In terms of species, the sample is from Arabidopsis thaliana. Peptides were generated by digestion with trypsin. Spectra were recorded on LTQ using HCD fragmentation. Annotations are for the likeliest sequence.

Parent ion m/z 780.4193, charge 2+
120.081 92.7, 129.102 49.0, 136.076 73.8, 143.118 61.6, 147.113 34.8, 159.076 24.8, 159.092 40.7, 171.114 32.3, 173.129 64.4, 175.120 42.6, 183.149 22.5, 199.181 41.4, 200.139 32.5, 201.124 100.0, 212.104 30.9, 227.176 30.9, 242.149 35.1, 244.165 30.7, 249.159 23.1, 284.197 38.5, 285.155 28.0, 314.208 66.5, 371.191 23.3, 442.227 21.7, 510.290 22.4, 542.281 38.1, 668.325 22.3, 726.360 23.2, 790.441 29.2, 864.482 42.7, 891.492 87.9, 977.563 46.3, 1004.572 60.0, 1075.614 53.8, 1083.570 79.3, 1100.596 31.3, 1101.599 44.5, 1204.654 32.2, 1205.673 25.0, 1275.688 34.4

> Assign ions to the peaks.
m/z 147.113: y1
m/z 510.290: y4
m/z 726.360: y6
m/z 1083.570: y9
m/z 542.281: y9^2
m/z 201.124: b2
m/z 314.208: b3
m/z 129.102: y1-H2O
m/z 173.129: a2
m/z 120.081: immonium F
m/z 136.076: immonium Y

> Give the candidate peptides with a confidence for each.
SLLYPFITDYLSK, 0.99